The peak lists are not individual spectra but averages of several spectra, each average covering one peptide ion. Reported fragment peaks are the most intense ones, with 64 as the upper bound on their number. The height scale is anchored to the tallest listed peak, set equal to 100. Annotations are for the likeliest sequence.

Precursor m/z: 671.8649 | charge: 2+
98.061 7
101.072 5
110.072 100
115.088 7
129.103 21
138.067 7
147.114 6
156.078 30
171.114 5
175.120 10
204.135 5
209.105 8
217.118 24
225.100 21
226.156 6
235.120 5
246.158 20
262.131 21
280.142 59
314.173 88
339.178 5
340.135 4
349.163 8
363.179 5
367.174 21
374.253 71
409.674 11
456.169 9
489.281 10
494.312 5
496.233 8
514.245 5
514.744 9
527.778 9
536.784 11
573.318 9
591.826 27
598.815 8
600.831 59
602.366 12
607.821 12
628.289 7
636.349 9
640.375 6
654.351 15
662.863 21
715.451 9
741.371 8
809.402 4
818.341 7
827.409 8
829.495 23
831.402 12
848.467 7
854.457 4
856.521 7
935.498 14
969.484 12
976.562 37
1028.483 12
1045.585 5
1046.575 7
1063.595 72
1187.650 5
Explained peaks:
- y1, 147.11
- y3, 374.25
- y4, 489.28
- y5, 602.37
- y6, 715.45
- y7, 829.50
- y8, 976.56
- y9, 1063.60
- y10(2+), 600.83
- y11(2+), 636.35
- b3, 280.14
- b4, 367.17
- b5, 514.25
- b6, 628.29
- b7, 741.37
- b8, 854.46
- b9, 969.48
- b11(2+), 598.82
- y1-H2O, 129.10
- y9-H2O, 1045.59
- y9-NH3, 1046.58
- y10-H2O(2+), 591.83
- b3-H2O, 262.13
- b4-H2O, 349.16
- b5-H2O, 496.23
- a2, 115.09
- a4, 339.18
- p-H2O(2+), 662.86
- AH internal, 209.11
- HS internal, 225.10
- imm(H), 110.07
Possible identities: {"AAHSFNLLDARK": "almost certain"}
PTMs: none; Formula: C59H95N19O17; Calculated mass: 1341.7153 Da; Species: Escherichia coli

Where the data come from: Material from Escherichia coli was analysed. Fragmentation technique: HCD.